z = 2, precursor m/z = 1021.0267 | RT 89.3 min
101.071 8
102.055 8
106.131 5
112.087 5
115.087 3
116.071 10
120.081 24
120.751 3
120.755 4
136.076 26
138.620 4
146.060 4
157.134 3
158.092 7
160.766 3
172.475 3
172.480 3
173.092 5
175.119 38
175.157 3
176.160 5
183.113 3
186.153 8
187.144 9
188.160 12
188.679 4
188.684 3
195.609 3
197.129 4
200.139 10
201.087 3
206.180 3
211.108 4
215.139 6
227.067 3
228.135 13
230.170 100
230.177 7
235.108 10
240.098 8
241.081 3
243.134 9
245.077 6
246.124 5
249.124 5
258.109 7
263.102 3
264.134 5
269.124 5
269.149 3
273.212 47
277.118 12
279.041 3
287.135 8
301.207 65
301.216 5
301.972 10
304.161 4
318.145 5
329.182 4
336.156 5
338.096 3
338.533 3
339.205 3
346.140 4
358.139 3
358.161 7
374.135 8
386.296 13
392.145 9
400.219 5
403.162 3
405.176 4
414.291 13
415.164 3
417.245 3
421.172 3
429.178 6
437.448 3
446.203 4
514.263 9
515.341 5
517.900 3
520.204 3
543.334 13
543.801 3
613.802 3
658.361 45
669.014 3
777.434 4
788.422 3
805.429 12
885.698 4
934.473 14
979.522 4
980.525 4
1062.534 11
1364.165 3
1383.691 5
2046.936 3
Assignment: [TMT6plex]-AIEDFEQYATLNIER (prob. 0.99)
PTMs: a TMT 6/10/11-plex tag on the N-terminus
Molecular formula: C88[13C]4H142N21[15N]O30
Theoretical neutral mass: 2040.0367 Da
Mass error: +1.1 ppm
Intensity explained: 77%
Bonds covered: 10 of 14
Protein's organism: Drosophila melanogaster
Peptide ends: one end was not made by the enzyme
Stretches of unproven order: Y8-N12
Fragment annotation: 101.07: Q immonium | 102.06: E immonium | 112.09: R-17 immonium | 120.08: F immonium | 136.08: Y immonium | 158.09: y1-17 | 173.09: internal-AT | 175.12: y1 | 187.14: internal-TL-28 | 197.13: internal-TL-18 | 200.14: internal-LN-28 | 215.14: internal-TL | 227.07: internal-ED-18 | 228.14: internal-LN | 230.17: cleaved tag | 235.11: internal-YA | 240.10: internal-EQ-18 | 243.13: internal-IE | 245.08: internal-ED | 249.12: internal-FE-28 | 258.11: internal-EQ | 263.10: internal-DF | 273.21: a1 | 277.12: internal-FE | 287.14: y2-17 | 301.21: b1 | 304.16: y2 | 318.15: internal-YAT-18 | 329.18: internal-TLN | 336.16: internal-YAT | 358.16: internal-IED | 374.14: internal-EDF-18 | 386.30: a2 | 392.15: internal-EDF | 400.22: y3-17 | 403.16: internal-EQY-18 | 405.18: internal-FEQ | 414.29: b2 | 417.25: y3 | 421.17: internal-EQY | 514.26: y4-17 | 515.34: a3 | 520.20: internal-DFEQ | 543.33: b3 | 658.36: b4 | 777.43: a5 | 805.43: b5 | 934.47: b6 | 979.52: y8 | 980.53: y8 isotope | 1062.53: b7 | 1383.69: y11

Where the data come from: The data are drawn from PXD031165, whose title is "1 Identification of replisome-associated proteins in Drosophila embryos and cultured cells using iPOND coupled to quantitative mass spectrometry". Material from Drosophila melanogaster was analysed. For digestion, trypsin was used. The spectra were recorded with HCD fragmentation.